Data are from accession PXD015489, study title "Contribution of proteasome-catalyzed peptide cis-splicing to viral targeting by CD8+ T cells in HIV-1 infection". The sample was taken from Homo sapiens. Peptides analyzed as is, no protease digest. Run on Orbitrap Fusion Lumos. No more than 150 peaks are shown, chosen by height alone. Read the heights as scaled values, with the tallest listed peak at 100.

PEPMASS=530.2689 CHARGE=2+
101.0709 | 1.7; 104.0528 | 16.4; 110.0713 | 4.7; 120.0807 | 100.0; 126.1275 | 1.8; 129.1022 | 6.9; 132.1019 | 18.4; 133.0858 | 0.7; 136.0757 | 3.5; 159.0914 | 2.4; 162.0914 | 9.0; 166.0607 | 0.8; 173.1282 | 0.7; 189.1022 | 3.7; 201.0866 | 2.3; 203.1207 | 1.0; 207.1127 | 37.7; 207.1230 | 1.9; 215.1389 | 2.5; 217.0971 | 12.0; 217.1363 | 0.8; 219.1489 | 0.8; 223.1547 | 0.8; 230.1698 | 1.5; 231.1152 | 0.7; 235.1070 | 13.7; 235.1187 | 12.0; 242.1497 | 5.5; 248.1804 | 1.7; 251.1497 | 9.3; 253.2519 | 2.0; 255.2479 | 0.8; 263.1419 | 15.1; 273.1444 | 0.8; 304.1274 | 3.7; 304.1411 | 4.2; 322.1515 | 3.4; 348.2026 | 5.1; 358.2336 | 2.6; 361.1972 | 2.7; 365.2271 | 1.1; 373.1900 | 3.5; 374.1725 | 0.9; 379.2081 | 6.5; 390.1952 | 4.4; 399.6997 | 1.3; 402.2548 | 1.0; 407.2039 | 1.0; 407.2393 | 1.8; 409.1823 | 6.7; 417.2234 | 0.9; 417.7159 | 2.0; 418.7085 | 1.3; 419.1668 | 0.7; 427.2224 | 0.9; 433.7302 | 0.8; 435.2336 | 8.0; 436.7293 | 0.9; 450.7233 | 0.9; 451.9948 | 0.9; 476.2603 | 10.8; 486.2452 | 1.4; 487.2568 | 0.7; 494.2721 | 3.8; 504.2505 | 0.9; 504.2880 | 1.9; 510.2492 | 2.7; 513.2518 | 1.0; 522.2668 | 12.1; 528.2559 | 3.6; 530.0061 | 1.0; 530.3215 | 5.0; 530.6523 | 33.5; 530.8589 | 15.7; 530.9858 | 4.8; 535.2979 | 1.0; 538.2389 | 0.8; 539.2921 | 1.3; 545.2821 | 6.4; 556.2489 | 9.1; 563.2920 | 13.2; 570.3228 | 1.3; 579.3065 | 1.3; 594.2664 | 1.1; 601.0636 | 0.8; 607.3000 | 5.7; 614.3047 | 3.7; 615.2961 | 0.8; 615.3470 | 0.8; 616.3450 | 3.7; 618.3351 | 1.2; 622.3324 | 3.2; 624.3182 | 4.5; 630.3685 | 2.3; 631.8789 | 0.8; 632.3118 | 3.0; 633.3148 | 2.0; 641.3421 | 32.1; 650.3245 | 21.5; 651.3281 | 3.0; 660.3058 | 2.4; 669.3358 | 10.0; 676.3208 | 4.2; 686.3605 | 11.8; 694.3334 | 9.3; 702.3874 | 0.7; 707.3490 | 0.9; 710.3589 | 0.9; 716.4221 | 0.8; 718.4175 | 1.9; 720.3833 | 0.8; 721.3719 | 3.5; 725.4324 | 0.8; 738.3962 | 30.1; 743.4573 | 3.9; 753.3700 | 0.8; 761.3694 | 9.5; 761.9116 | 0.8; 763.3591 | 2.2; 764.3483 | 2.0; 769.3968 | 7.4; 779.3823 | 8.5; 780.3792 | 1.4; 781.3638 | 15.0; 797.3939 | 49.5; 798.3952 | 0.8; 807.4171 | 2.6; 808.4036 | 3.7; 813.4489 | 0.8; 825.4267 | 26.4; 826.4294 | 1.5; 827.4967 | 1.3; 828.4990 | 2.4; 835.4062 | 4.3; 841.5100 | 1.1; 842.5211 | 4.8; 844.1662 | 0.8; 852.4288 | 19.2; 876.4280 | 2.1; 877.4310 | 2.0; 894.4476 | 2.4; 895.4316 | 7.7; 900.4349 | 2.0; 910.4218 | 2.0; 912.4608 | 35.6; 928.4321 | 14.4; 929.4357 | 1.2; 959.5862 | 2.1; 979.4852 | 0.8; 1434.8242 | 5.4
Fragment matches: 101.07 = Q immonium; 104.05 = M immonium; 110.07 = H immonium; 120.08 = F immonium; 132.10 = y1; 207.11 = a2; 207.12 = internal PH-CO; 217.10 = b2-H2O; 223.15 = internal HL-CO; 235.11 = b2; 235.12 = internal PH; 242.15 = internal LQ; 251.15 = internal HL; 263.14 = y2; 304.13 = b3-H2O; 304.14 = internal SPH-H2O; 322.15 = internal SPH; 348.20 = internal PHL; 373.19 = y3-H2O; 374.17 = y3-NH3; 379.21 = internal HLQ; 390.20 = b7-H2O++; 409.18 = internal SSPH; 435.23 = internal SPHL; 476.26 = internal PHLQ; 487.26 = y4-NH3; 504.29 = y4; 510.25 = internal HLQM; 528.26 = a5; 538.24 = b5-H2O; 556.25 = b5; 607.30 = internal PHLQM; 624.32 = y5-NH3; 641.34 = y5; 669.34 = b6; 721.37 = y6-NH3; 738.40 = y6; 769.40 = a7; 779.38 = b7-H2O; 780.38 = b7-H2O M+1; 797.39 = b7; 798.40 = b7 M+1; 807.42 = y7-H2O; 808.40 = y7-NH3; 825.43 = y7; 826.43 = y7 M+1; 894.45 = y8-H2O; 895.43 = y8-NH3; 900.43 = a8; 910.42 = b8-H2O; 912.46 = y8; 928.43 = b8; 929.44 = b8 M+1
Call: FSSPHLQML
Confidence in the match: 0.99
Other candidates: nothing close
Mods: none
Formula: C48H74N12O13S
Monoisotopic mass: 1058.5219 Da
Share of listed intensity explained: 63%
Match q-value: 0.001
Source protein: HAUS augmin-like complex subunit 7 (HAUS7, Q99871)
Precursor neutral mass: 1058.523 Da
Order not fixed by the main ion series: none